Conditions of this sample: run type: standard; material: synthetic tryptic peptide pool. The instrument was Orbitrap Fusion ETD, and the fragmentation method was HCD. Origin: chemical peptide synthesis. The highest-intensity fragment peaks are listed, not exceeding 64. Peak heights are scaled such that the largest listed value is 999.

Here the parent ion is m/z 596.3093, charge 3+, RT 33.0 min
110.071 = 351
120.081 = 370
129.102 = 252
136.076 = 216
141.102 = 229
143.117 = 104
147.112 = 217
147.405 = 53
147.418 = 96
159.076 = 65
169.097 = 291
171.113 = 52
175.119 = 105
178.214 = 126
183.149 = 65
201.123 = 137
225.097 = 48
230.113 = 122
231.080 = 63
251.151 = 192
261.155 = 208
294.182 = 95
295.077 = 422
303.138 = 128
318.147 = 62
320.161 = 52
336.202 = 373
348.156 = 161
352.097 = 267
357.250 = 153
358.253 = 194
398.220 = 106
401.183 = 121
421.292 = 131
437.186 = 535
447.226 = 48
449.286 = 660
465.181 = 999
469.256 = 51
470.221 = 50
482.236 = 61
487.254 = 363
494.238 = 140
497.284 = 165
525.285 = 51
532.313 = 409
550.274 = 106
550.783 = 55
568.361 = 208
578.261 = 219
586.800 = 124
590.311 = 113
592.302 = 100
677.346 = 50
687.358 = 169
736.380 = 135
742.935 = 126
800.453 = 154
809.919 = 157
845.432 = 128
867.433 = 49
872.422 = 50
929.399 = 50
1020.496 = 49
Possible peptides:
1. PAFTQAAYHLTVPENK [0.99]
PTMs: none
Formula: C82H123N21O24
Error: +0.6 ppm
Matched intensity: 34%
Bond coverage: 10 of 15
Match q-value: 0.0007
Peptide ends: one end was not made by the enzyme
Matched peaks:
m/z 110.07: Imm-H
m/z 120.08: Imm-F
m/z 129.10: y1-H2O
m/z 136.08: Imm-Y
m/z 141.10: a2
m/z 147.11: y1
m/z 169.10: b2
m/z 261.16: y2
m/z 320.16: internal AFT
m/z 469.26: y8 2+
m/z 470.22: y4-NH3
m/z 487.25: y4
m/z 494.24: b9 2+
m/z 550.78: b10 2+
m/z 590.31: prec-H2O 3+
m/z 592.30: b11-H2O 2+
m/z 677.35: y12-NH3 2+
m/z 687.36: b7
m/z 736.38: y13 2+
m/z 800.45: y7
m/z 809.92: y14 2+
m/z 845.43: y15 2+